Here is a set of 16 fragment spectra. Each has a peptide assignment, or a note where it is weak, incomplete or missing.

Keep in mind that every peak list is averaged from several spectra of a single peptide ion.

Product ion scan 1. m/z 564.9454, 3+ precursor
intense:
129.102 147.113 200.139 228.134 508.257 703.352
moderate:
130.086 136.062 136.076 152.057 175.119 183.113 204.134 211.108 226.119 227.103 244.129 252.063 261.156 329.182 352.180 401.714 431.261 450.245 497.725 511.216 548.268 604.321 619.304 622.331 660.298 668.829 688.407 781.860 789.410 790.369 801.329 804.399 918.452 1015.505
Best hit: LNERHY(ph)GALQGLNK
Estimated probability: 99%
PTMs: phosphorylation on Y6; Calculated mass: 1691.8145 Da; Residues whose order the peaks leave open: R4-A8, L9-Q10
Peak assignments: 147.113 = y(1) | 261.156 = y(2) | 431.261 = y(4) | 668.829 = y(11) 2+ | 790.369 = y(13) 2+ | 228.134 = b(2) | 511.216 = b(8) 2+ | 660.298 = b(11) 2+ | 129.102 = y(1)-H2O | 130.086 = y(1)-NH3 | 244.129 = y(2)-NH3 | 781.860 = y(13)-NH3 2+ | 211.108 = b(2)-NH3 | 200.139 = a(2) | 329.182 = a(3) | 136.076 = immonium Y

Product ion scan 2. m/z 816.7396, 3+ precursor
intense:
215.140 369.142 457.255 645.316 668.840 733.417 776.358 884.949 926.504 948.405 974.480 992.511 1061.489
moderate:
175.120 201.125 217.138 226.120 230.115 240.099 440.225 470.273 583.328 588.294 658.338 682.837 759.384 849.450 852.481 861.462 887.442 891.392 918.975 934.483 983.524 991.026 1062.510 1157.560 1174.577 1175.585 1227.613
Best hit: LSSQVSNLGMGTVLIGDMGMPAGGR
Estimated probability: 90%
PTMs: none; Calculated mass: 2447.1971 Da; Residues whose order the peaks leave open: L1-S2, S3-T12, P21-G24
Peak assignments: 175.120 = y(1) | 457.255 = y(5) | 588.294 = y(6) | 645.316 = y(7) | 776.358 = y(8) | 891.392 = y(9) | 948.405 = y(10) | 1061.489 = y(11) | 1174.577 = y(12) | 201.125 = b(2) | 1175.585 = b(12) | 440.225 = y(5)-NH3 | 1157.560 = b(12)-H2O | 226.120 = int. PAG | 1062.510 = y(11) M+1

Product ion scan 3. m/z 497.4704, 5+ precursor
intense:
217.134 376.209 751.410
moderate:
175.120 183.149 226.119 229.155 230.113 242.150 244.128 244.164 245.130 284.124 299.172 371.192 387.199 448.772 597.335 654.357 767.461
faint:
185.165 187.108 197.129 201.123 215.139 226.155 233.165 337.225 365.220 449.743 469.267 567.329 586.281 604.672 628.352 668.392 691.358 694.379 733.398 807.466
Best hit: LQEMVADVSHHFPLRLPAPTPK
Estimated probability: 60%
Peak assignments: 244.164 = y(2) | 604.672 = y(16) 3+ | 628.352 = y(17) 3+ | 242.150 = b(2) | 371.192 = b(3) | 226.155 = y(2)-H2O

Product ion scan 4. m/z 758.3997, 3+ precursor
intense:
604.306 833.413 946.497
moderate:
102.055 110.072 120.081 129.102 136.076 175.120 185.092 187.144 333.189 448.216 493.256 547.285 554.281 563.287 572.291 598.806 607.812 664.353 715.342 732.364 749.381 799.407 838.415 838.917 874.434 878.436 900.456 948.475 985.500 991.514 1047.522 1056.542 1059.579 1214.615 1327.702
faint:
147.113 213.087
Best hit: LSQQRADSVASALITQGVDASR
Estimated probability: 99%
PTMs: none; Calculated mass: 2272.1771 Da; Residues whose order the peaks leave open: L1-D7, S8-V9, A20-S21
Peak assignments: 175.120 = y(1) | 333.189 = y(3) | 448.216 = y(4) | 547.285 = y(5) | 604.306 = y(6) | 732.364 = y(7) | 833.413 = y(8) | 946.497 = y(9) | 1059.579 = y(10) | 799.407 = b(7) | 985.500 = b(9) | 493.256 = b(9) 2+ | 1056.542 = b(10) | 572.291 = b(11) 2+ | 1214.615 = b(12) | 607.812 = b(12) 2+ | 1327.702 = b(13) | 664.353 = b(13) 2+ | 715.342 = y(7)-NH3 | 563.287 = b(11)-H2O 2+ | 598.806 = b(12)-H2O 2+

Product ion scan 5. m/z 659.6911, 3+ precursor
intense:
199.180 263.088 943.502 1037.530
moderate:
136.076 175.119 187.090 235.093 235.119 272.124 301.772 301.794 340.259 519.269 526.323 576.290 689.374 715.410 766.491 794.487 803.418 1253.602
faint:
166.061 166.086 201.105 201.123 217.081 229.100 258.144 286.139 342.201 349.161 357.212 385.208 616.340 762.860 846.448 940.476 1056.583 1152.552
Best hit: LLILDGVTDPHNLGAC(cam)LR
Estimated probability: 99%
PTMs: carbamidomethylation on C16; Calculated mass: 1976.0513 Da; Residues whose order the peaks leave open: D5-V7, A15-L17
Peak assignments: 175.119 = y(1) | 519.269 = y(4) | 576.290 = y(5) | 689.374 = y(6) | 803.418 = y(7) | 940.476 = y(8) | 1037.530 = y(9) | 1152.552 = y(10) | 1253.602 = y(11) | 762.860 = y(14) 2+ | 340.259 = b(3) | 199.180 = a(2) | 258.144 = int. GVT | 272.124 = int. DGV | 286.139 = int. LDG | 342.201 = int. ILD | 349.161 = int. PHN | 385.208 = int. LDGV

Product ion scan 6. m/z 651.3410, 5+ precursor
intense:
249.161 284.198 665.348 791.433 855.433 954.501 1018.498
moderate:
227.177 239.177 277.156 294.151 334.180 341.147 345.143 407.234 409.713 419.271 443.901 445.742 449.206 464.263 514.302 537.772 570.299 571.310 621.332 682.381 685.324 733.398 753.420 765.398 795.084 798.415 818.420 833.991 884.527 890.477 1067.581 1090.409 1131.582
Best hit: LLSEQLGEGEIELRNELPGGEVHAAWHLR
Estimated probability: 90%
PTMs: none; Calculated mass: 3251.6687 Da; Residues whose order the peaks leave open: S3-Q5, L6-E8, G9-L17, P18-V22, A25-R29
Peak assignments: 682.381 = y(5) | 753.420 = y(6) | 890.477 = y(7) | 445.742 = y(7) 2+ | 665.348 = y(12) 2+ | 443.901 = y(12) 3+ | 795.084 = y(21) 3+ | 227.177 = b(2) | 571.310 = b(5) | 341.147 = int. PGGE | 345.143 = int. SEQ

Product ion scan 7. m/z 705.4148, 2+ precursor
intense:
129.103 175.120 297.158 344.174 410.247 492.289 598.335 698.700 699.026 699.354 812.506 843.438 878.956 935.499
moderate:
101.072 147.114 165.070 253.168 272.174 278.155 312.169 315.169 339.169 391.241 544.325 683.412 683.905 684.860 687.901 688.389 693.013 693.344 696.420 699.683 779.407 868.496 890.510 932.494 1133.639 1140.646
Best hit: LRGGVDVLVATPGR
Estimated probability: 60%
Peak assignments: 175.120 = y(1) | 812.506 = y(8) | 1140.646 = y(12) | 598.335 = b(6) | 312.169 = y(3)-NH3 | 253.168 = b(2)-NH3 | 696.420 = precursor-H2O 2+

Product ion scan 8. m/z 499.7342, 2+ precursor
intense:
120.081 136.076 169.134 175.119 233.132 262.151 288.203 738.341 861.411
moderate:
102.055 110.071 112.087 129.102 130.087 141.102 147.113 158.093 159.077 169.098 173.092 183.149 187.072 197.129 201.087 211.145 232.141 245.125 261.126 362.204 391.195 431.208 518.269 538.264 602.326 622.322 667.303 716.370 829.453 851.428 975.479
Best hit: M(ox)IAEFESR
Estimated probability: 99%
PTMs: oxidation on M1; Calculated mass: 997.4539 Da; Residues whose order the peaks leave open: none
Peak assignments: 175.119 = y(1) | 262.151 = y(2) | 391.195 = y(3) | 538.264 = y(4) | 667.303 = y(5) | 738.341 = y(6) | 851.428 = y(7) | 261.126 = b(2) | 158.093 = y(1)-NH3 | 245.125 = y(2)-NH3 | 197.129 = b(2)-CH4SO | 233.132 = a(2) | 173.092 = int. AE-CO | 201.087 = int. AE | 102.055 = immonium E | 112.087 = immonium R-NH3 | 120.081 = immonium F

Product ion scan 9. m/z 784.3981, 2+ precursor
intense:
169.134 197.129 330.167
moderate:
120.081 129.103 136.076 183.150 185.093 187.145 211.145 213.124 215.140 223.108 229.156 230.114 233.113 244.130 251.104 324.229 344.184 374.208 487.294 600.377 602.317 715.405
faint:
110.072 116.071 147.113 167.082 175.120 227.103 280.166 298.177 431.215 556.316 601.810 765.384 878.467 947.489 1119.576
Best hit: LPIYLDYSATTPVD
Estimated probability: 99%
PTMs: none; Calculated mass: 1566.7817 Da; Residues whose order the peaks leave open: L1-P2, S8-T10, V13-D14
Peak assignments: 233.113 = y(2) | 330.167 = y(3) | 431.215 = y(4) | 211.145 = b(2) | 324.229 = b(3) | 487.294 = b(4) | 600.377 = b(5) | 715.405 = b(6) | 878.467 = b(7) | 947.489 = b(8)-H2O | 1119.576 = b(10)-H2O | 183.150 = a(2) | 280.166 = int. TPV-H2O | 298.177 = int. TPV | 374.208 = int. PIY | 602.317 = int. PIYLD | 765.384 = int. PIYLDY | 136.076 = immonium Y

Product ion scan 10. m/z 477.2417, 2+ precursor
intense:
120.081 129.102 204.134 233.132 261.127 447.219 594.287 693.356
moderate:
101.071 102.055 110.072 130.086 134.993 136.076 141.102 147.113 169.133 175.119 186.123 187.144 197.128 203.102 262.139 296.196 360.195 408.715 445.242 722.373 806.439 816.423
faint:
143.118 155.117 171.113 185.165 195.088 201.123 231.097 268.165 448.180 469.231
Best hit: M(ox)LVFGQDK
Estimated probability: 99%
PTMs: oxidation on M1; Calculated mass: 952.4688 Da; Residues whose order the peaks leave open: G5-Q6
Peak assignments: 147.113 = y(1) | 262.139 = y(2) | 447.219 = y(4) | 594.287 = y(5) | 693.356 = y(6) | 806.439 = y(7) | 261.127 = b(2) | 360.195 = b(3) | 129.102 = y(1)-H2O | 130.086 = y(1)-NH3 | 197.128 = b(2)-CH4SO | 296.196 = b(3)-CH4SO | 233.132 = a(2) | 445.242 = precursor-CH4SO 2+ | 448.180 = int. FGQD | 101.071 = immonium Q | 120.081 = immonium F

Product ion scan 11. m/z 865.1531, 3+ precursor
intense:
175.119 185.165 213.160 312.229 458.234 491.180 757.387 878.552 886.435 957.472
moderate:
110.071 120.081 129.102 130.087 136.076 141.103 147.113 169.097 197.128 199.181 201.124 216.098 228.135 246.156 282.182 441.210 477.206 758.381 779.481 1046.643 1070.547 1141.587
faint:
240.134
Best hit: LVVLSASAGITN(deam)LLVALAEGLEPGER
Estimated probability: 90%
PTMs: deamidation on N12; Calculated mass: 2592.4374 Da; Residues whose order the peaks leave open: L1-V2, L4-V15, G20-E22, P23-E25
Peak assignments: 175.119 = y(1) | 458.234 = y(4) | 757.387 = y(7) | 886.435 = y(8) | 957.472 = y(9) | 1070.547 = y(10) | 1141.587 = y(11) | 213.160 = b(2) | 312.229 = b(3) | 441.210 = y(4)-NH3 | 185.165 = a(2) | 201.124 = int. LS | 216.098 = int. SAG | 758.381 = y(7) M+1

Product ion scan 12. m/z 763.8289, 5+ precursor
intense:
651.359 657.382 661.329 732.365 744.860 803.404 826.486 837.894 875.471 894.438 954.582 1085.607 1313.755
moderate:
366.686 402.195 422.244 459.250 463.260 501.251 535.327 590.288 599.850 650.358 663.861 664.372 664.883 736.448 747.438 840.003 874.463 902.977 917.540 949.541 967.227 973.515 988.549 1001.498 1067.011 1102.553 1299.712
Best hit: LSAGDRLIKPLLGTLEYGLPHKNLIEGIAAAMHFR
Estimated probability: 90%
PTMs: none; Calculated mass: 3814.1080 Da; Residues whose order the peaks leave open: L1-I8, P10-G18, L19-I25, H33-R35
Peak assignments: 459.250 = y(3) | 590.288 = y(4) | 661.329 = y(5) | 732.365 = y(6) | 366.686 = y(6) 2+ | 803.404 = y(7) | 973.515 = y(9) | 1102.553 = y(10) | 826.486 = b(8) | 954.582 = b(9) | 949.541 = b(18) 2+ | 967.227 = b(27) 3+

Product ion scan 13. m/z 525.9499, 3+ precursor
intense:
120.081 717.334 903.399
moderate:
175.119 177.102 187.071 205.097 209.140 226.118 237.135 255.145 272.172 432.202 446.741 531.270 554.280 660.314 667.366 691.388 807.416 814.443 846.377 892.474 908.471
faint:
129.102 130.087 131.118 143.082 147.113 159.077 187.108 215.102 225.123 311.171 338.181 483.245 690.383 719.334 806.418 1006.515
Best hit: LQSQINPQLAGHGGR
Estimated probability: 90%
PTMs: none; Calculated mass: 1574.8277 Da; Residues whose order the peaks leave open: L1-I5, P7-Q8, G11-G14
Peak assignments: 175.119 = y(1) | 483.245 = y(5) | 554.280 = y(6) | 667.366 = y(7) | 892.474 = y(9) | 446.741 = y(9) 2+ | 1006.515 = y(10) | 225.123 = b(2)-NH3 | 311.171 = b(3)-H2O

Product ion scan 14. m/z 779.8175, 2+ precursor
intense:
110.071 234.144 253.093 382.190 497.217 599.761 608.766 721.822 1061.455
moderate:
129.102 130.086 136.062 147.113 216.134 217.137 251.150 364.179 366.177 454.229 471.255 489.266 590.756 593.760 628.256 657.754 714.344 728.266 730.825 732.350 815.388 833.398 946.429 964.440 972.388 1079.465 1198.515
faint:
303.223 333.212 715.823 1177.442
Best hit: MLHDMTGADS(ph)SVSK
Estimated probability: 60%
Next best: MLHDMTGADSS(ph)VSK (40%)
Peak assignments, taking the likeliest candidate: 147.113 = y(1) | 234.144 = y(2) | 333.212 = y(3) | 1177.442 = y(11) | 657.754 = y(12) 2+ | 382.190 = b(3) | 497.217 = b(4) | 628.256 = b(5) | 972.388 = b(9) | 129.102 = y(1)-H2O | 130.086 = y(1)-NH3 | 216.134 = y(2)-H2O | 489.266 = y(5)-H3PO4 | 732.350 = y(8)-H3PO4 | 833.398 = y(9)-H3PO4 | 964.440 = y(10)-H3PO4 | 1079.465 = y(11)-H3PO4 | 608.766 = y(12)-H3PO4 2+ | 364.179 = b(3)-H2O | 217.137 = a(2) | 730.825 = precursor-H3PO4 2+ | 251.150 = int. LH | 253.093 = int. HD | 366.177 = int. LHD | 110.071 = immonium H

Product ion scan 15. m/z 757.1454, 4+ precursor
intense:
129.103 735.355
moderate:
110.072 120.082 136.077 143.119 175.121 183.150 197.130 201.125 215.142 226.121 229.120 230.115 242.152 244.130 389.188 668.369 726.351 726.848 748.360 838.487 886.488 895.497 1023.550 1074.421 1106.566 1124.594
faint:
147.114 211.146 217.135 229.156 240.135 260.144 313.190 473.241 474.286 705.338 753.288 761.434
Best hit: MKELGITQEKLAEELGMTQGGIGHWLR
Estimated probability: 90%
PTMs: none; Calculated mass: 3024.5525 Da; Residues whose order the peaks leave open: M1-K2, L4-M17, G20-I22, G23-H24, W25-L26
Peak assignments: 175.121 = y(1) | 474.286 = y(3) | 668.369 = y(5) | 895.497 = y(8) | 1023.550 = y(9) | 1124.594 = y(10) | 260.144 = b(2) | 389.188 = b(3) | 110.072 = immonium H

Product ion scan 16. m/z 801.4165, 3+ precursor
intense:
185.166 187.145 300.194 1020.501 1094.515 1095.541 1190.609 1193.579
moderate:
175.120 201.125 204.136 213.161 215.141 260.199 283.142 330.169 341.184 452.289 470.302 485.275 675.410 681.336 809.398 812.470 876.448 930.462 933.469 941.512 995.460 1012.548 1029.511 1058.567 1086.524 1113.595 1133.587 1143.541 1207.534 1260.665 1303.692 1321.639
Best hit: LVDGASKDGWLFTAEHTQSVLK
Estimated probability: 90%
PTMs: none; Calculated mass: 2401.2278 Da; Residues whose order the peaks leave open: L1-V2, D3-W10, T17-V20, L21-K22
Peak assignments: 260.199 = y(2) | 675.410 = y(6) | 812.470 = y(7) | 941.512 = y(8) | 1012.548 = y(9) | 1113.595 = y(10) | 1260.665 = y(11) | 1095.541 = y(20) 2+ | 213.161 = b(2) | 1029.511 = b(10) | 215.141 = y(4)-NH3 2+ | 185.166 = a(2) | 300.194 = a(3)

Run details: The sample under study is from Escherichia coli. Which fragmentation method? HCD.